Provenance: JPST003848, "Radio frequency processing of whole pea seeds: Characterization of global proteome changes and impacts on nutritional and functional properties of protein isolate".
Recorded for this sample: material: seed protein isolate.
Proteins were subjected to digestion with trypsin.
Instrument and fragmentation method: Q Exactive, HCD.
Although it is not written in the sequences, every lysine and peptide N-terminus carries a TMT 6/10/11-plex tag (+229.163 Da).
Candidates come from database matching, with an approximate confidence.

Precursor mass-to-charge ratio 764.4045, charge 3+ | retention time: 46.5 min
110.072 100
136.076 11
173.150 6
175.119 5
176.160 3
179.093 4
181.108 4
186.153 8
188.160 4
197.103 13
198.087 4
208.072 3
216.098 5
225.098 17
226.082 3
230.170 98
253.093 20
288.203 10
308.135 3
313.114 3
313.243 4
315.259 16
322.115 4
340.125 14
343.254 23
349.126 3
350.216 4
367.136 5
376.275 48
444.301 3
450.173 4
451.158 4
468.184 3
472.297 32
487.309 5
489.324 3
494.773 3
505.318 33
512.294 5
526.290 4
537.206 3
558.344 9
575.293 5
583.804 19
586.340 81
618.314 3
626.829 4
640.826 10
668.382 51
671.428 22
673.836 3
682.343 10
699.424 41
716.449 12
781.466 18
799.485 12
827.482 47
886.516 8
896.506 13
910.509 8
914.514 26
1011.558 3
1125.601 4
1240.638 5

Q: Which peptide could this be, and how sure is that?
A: IENLQSHDNTEIYEK [confident]

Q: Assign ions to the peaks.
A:
y(1)	376.275
y(2)	505.318
y(3)	668.382
y(4)	781.466
y(5)	910.509
y(6)	1011.558
y(7)	1125.601
b(1)	343.254
b(2)	472.297
b(3)	586.340
b(4)	699.424
b(5)	827.482
b(6)	914.514
b(7) 2+	526.290
b(8) 2+	583.804
b(9) 2+	640.826
y(2)-H2O	487.309
b(6)-H2O	896.506
b(8)-NH3 2+	575.293
b(10)-H2O 2+	682.343
a(1)	315.259
a(2)	444.301
a(3)	558.344
a(4)	671.428
a(5)	799.485
a(6)	886.516
internal SH-CO	197.103
internal QS-H2O	198.087
internal QS	216.098
internal SH	225.098
internal HD	253.093
internal SHD-H2O	322.115
internal SHD	340.125
internal HDN	367.136
internal QSHD	468.184
H immonium	110.072
Y immonium	136.076
intact tag	230.170

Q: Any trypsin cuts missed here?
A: None were missed.